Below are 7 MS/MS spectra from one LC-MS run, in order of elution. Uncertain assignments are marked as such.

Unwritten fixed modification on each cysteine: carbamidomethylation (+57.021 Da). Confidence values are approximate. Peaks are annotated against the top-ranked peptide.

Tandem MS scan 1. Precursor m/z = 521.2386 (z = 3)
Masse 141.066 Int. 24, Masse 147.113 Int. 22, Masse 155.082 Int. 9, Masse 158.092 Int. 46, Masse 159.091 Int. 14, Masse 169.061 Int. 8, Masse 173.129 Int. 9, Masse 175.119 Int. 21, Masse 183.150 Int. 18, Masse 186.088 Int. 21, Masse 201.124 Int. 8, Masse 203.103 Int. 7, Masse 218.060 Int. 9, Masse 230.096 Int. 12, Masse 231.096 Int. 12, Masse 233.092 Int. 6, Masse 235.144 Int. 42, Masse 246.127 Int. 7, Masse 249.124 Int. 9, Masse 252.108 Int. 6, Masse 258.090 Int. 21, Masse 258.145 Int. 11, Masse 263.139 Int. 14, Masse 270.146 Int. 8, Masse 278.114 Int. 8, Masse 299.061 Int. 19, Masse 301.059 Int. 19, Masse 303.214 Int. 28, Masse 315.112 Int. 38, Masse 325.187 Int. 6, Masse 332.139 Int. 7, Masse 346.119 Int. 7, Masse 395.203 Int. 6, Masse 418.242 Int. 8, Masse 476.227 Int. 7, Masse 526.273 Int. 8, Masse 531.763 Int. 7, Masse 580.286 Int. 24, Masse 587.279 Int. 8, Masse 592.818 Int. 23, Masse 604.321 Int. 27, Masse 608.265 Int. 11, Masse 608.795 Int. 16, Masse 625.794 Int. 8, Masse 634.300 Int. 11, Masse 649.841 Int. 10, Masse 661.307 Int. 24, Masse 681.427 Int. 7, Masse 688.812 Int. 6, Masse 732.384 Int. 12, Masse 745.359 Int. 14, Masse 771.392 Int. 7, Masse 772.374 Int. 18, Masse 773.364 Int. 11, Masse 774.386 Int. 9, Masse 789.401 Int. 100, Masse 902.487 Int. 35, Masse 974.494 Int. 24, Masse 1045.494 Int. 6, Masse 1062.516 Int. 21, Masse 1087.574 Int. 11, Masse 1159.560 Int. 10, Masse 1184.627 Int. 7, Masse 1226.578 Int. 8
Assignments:
- y6, 789.401
- a2, 158.092
- internal CGP, 315.112
- y7, 902.487
- y2, 303.214
- y4, 604.321
- y9 2+, 580.286
- y1, 147.113
- b2, 186.088
- y8, 1062.516
- internal PC, 258.090
- y6-NH3, 772.374
- y10 2+, 608.795
- imm. W, 159.091
- internal PC-CO, 230.096
- y5, 732.384
- y9, 1159.560
- internal CG, 218.060
- internal GP, 155.082
- y3, 418.242
- b2-NH3, 169.061
- y8 2+, 531.763
- y6-H2O, 771.392
- b3, 346.119
- y6 2+, 395.203
- y11 2+, 688.812
- y8-NH3, 1045.494
Rank 1: NACGPCIGQWDRK (very high, 99%)
Share of listed intensity explained: 54%
Bond coverage: 11 of 12
Protein's organism: Equus caballus
Termini: one end was not made by the enzyme

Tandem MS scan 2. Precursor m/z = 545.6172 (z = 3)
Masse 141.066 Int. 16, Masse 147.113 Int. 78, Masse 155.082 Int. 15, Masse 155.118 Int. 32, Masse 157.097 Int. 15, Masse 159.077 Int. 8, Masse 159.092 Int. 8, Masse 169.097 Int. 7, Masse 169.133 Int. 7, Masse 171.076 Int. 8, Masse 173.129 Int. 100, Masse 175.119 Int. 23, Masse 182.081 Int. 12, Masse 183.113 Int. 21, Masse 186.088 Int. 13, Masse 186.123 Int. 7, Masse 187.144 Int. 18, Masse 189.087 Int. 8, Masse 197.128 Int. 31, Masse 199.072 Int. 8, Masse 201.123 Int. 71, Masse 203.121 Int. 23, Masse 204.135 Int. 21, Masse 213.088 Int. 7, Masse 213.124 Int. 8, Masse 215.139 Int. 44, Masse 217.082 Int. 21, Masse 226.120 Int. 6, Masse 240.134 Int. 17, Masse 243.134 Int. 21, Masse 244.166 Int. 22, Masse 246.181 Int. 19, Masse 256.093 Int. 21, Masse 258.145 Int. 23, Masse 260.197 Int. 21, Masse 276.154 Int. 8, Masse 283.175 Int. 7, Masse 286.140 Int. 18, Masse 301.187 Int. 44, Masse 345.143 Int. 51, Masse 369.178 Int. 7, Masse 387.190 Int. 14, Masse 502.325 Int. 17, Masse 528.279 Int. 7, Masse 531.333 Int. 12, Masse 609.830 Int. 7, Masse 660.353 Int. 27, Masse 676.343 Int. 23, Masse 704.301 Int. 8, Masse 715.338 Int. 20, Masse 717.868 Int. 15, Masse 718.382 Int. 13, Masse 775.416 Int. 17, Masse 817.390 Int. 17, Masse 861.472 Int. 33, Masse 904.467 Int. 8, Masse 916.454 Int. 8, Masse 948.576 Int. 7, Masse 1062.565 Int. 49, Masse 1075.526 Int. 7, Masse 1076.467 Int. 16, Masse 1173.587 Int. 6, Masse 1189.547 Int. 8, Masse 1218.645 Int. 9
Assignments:
- a2, 173.129
- y1, 147.113
- b2, 201.123
- y9, 1062.565
- y12 2+, 660.353
- internal TGV, 258.145
- b2-H2O, 183.113
- y2, 246.181
- internal TGV-H2O, 240.134
- y13 2+, 717.868
- y11, 1218.645
- y11 2+, 609.830
- internal REEL, 528.279
Rank 1: VTDTGVGMTREELVK (moderate, 75%)

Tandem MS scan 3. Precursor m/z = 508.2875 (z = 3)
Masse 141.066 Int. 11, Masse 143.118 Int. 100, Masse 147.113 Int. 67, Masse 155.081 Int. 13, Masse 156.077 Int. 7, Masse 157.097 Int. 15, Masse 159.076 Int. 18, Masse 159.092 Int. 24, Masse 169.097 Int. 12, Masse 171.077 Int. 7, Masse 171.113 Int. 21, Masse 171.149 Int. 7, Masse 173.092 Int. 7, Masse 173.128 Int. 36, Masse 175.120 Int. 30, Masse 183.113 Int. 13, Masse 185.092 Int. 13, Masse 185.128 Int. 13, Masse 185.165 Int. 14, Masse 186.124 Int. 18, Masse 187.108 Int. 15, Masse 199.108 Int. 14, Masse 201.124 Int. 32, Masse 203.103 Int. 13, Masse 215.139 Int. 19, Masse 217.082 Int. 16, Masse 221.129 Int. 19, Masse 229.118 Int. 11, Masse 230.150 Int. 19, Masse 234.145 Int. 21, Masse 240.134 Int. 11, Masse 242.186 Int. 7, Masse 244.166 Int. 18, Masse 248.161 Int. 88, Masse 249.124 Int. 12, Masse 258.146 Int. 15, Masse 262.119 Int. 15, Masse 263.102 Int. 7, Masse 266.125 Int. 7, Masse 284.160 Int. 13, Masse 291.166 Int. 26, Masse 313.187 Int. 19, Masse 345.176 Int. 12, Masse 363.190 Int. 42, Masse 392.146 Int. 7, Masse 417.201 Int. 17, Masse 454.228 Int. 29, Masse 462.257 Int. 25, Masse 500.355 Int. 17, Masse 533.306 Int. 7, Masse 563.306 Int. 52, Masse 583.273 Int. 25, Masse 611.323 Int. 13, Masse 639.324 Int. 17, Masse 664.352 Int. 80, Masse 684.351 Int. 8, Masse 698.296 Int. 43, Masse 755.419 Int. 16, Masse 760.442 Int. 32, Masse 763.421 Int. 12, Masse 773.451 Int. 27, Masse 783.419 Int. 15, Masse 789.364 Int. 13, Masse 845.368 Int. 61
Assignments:
- y2, 248.161
- y6, 664.352
- y1, 147.113
- y5, 563.306
- y3, 363.190
- b7, 760.442
- y4, 462.257
- y2-H2O, 230.150
- internal TTVD, 417.201
- internal GVT, 258.146
- y3-H2O, 345.176
- y7, 763.421
- internal GVT-H2O, 240.134
- y3-H2O 2+, 173.092
- b2, 242.186
Rank 1: LKGVTFNVTTVDTK (very high, 99%)
Share of listed intensity explained: 34%
Bond coverage: 8 of 13
Protein's organism: Equus caballus
Termini: one end was not made by the enzyme

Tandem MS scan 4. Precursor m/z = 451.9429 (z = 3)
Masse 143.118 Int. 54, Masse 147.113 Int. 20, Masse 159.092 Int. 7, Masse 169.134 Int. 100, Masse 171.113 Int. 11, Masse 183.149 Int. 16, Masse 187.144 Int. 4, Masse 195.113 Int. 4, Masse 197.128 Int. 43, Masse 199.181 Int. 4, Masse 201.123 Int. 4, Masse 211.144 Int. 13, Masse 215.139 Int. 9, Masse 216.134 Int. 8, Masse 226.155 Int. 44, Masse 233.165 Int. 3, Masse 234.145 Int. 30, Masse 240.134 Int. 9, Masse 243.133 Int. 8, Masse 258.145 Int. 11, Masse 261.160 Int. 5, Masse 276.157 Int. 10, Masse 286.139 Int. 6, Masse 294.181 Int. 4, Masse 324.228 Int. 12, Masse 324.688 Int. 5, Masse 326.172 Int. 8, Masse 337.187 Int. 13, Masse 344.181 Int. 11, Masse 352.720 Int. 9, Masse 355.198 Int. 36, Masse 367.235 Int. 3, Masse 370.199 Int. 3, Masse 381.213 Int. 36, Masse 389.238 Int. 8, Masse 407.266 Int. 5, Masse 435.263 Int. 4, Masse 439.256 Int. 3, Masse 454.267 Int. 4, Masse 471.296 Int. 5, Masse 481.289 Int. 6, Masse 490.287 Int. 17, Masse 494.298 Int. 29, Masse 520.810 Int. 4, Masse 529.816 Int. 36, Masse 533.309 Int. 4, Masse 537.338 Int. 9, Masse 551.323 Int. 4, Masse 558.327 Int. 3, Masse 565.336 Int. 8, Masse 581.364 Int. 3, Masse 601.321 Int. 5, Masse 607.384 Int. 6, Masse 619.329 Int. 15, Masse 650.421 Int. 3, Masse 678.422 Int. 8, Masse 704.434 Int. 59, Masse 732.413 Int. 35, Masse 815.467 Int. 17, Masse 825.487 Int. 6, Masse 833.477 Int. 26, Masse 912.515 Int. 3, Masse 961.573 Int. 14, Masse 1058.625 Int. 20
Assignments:
- a2, 169.134
- y6, 704.434
- internal PK, 226.155
- b2, 197.128
- y3, 381.213
- internal PKE, 355.198
- y9 2+, 529.816
- y2, 234.145
- y4, 494.298
- y7, 833.477
- y9, 1058.625
- y1, 147.113
- y7-H2O, 815.467
- internal PI-CO, 183.149
- y8, 961.573
- internal PI, 211.144
- internal PKE-H2O, 337.187
- internal PII, 324.228
- internal KE, 258.145
- y6 2+, 352.720
- internal KE-H2O, 240.134
- y2-H2O, 216.134
- internal PKEPI, 565.336
- internal PKEPII, 678.422
- y5, 607.384
- y8 2+, 481.289
- internal IF, 261.160
- internal PIIF, 471.296
- internal PVPKE, 551.323
- internal VPKE, 454.267
- y9-H2O 2+, 520.810
- internal PVP, 294.181
- internal IF-CO, 233.165
- internal PIIFS, 558.327
Rank 1: VPVPKEPIIFSK (very high, 99%)
Share of listed intensity explained: 71%
Bond coverage: 10 of 11
Protein's organism: Equus caballus
Termini: one end was not made by the enzyme

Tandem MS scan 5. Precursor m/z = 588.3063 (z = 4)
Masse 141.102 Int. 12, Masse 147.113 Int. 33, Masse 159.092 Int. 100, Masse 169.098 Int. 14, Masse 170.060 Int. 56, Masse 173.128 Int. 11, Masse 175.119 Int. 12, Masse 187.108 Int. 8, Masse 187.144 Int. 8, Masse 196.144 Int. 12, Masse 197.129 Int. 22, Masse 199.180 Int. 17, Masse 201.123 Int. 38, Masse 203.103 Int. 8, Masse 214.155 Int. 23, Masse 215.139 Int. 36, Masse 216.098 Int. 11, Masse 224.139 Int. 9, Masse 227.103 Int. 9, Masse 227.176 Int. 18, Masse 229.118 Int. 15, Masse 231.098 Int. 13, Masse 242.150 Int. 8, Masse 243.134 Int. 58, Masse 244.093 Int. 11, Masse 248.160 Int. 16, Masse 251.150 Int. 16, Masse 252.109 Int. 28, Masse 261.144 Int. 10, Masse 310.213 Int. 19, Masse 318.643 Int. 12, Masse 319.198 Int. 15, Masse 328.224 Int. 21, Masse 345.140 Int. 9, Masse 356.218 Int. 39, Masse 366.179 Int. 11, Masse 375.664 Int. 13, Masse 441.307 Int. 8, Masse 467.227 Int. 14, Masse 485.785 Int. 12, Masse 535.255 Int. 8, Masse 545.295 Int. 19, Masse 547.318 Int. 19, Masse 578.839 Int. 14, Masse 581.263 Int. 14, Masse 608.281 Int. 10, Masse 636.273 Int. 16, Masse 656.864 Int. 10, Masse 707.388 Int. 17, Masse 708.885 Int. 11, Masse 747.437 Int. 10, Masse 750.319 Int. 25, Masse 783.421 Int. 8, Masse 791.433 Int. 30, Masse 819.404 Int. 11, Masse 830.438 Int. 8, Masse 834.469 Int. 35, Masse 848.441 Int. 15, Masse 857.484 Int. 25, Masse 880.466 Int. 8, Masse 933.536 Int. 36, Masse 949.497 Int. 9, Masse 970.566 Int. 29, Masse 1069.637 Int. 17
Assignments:
- imm. W, 159.092
- y1, 147.113
- y15 2+, 791.433
- y9, 970.566
- y8, 857.484
- b6-NH3, 750.319
- y5, 545.295
- y10, 1069.637
- y13 2+, 707.388
- y2, 248.160
- y3, 319.198
- internal TDIH, 467.227
- b6-NH3 2+, 375.664
- y9 2+, 485.785
- internal DIH, 366.179
- y12 2+, 656.864
- internal TNE, 345.140
Rank 1: WTDIHNPATNEVIGRVPEATK isolated at M+2 (very high, 99%)
Share of listed intensity explained: 33%
Bond coverage: 10 of 20
Protein's organism: Equus caballus

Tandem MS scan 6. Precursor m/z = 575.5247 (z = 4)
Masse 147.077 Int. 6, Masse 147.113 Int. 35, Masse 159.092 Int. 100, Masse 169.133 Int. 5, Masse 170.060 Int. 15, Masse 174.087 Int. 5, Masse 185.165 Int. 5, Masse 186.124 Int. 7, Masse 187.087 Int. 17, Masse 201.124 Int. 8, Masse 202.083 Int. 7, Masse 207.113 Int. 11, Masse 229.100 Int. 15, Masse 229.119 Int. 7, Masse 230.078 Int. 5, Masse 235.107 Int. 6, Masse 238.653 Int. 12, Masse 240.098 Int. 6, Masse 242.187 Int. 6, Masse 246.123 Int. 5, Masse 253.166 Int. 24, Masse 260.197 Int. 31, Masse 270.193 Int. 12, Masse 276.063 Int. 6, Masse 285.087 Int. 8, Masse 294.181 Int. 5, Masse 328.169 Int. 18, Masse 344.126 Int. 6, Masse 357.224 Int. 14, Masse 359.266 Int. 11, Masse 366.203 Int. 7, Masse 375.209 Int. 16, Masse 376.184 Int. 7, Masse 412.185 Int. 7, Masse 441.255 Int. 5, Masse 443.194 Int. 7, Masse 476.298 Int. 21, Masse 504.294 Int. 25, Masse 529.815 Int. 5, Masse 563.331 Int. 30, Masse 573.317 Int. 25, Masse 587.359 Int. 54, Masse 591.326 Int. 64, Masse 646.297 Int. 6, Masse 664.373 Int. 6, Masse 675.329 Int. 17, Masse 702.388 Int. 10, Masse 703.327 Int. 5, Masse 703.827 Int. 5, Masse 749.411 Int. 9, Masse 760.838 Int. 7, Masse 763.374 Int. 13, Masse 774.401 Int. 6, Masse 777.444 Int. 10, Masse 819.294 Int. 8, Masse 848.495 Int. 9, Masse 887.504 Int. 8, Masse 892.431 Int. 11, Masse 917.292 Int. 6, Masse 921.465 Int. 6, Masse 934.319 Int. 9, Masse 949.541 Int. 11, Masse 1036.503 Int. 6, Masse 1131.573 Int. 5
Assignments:
- imm. W, 159.092
- b5, 591.326
- y5, 587.359
- y1, 147.113
- y2, 260.197
- a5, 563.331
- b4, 504.294
- b5-H2O, 573.317
- b2-NH3, 253.166
- a4, 476.298
- internal PMV, 328.169
- internal PM, 229.100
- b3, 357.224
- b2, 270.193
- y3, 359.266
- b7, 892.431
- internal SF-CO, 207.113
- y6, 702.388
- y8, 887.504
- internal GK, 186.124
- internal DN-CO, 202.083
- y13 2+, 760.838
- internal DPMV, 443.194
- internal SF, 235.107
- internal CD, 276.063
- internal DPM, 344.126
- y2-H2O, 242.187
- internal DN, 230.078
- y5 2+, 294.181
- y10, 1131.573
- y12 2+ isotope, 703.827
- internal PMVL, 441.255
- y12 2+, 703.327
Rank 1: LRSFSWDNCDEGKDPMVLK isolated at M+2 (very high, 99%)
Share of listed intensity explained: 70%
Bond coverage: 13 of 18
Protein's organism: Equus caballus

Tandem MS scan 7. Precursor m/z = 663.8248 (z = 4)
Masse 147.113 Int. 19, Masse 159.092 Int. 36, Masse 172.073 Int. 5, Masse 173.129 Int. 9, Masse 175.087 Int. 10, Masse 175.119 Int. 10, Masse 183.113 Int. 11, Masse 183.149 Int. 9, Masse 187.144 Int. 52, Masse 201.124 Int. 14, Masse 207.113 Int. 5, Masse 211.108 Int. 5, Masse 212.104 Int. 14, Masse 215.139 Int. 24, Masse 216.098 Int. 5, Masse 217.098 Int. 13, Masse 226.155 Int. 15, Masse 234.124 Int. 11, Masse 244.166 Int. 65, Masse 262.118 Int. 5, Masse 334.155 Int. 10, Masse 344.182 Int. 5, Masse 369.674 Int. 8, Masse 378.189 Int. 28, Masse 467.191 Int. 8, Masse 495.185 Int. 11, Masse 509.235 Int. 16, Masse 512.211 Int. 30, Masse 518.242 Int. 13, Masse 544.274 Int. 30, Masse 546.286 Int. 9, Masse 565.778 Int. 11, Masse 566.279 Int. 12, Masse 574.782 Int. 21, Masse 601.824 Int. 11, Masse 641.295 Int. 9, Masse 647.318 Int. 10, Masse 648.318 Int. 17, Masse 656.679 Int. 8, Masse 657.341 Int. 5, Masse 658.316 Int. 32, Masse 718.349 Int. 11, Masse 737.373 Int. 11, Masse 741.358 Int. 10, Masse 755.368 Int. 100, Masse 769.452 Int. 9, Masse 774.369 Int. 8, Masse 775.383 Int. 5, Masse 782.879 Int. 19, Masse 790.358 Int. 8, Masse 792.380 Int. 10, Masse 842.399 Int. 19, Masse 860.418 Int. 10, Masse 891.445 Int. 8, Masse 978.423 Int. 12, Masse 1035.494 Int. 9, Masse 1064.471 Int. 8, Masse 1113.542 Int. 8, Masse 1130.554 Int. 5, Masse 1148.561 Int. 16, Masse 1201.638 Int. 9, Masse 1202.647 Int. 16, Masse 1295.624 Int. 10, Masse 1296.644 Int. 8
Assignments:
- y8, 755.368
- y2, 244.166
- internal TI-CO, 187.144
- imm. W, 159.092
- y7, 658.316
- internal PNGGGE, 512.211
- y6, 544.274
- y8 2+, 378.189
- internal TI, 215.139
- b11 2+, 574.782
- y9, 842.399
- b14-H2O 2+, 782.879
- y1, 147.113
- b12 2+, 648.318
- b10-H2O 2+, 509.235
- b11, 1148.561
- y2-H2O, 226.155
- internal PN, 212.104
- internal LS, 201.124
- b10 2+, 518.242
- b11-H2O 2+ isotope, 566.279
- b11-H2O 2+, 565.778
- a2, 234.124
- internal LS-H2O, 183.113
- internal FW, 334.155
- b13 2+, 741.358
- b12, 1295.624
- y7-NH3, 641.295
- internal LS-CO, 173.129
- y8-NH3 2+, 369.674
- internal NG, 172.073
- b2, 262.118
- internal TN, 216.098
- b11-H2O, 1130.554
Rank 1: FNGGGHINHTIFWTNLSPNGGGEPK isolated at M+1 (very high, 99%)
Share of listed intensity explained: 72%
Bond coverage: 11 of 24

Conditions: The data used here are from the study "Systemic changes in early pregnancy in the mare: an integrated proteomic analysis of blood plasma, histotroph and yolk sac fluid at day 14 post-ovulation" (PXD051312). Derived from Equus caballus. The proteins had been digested by trypsin. Dissociation method: HCD.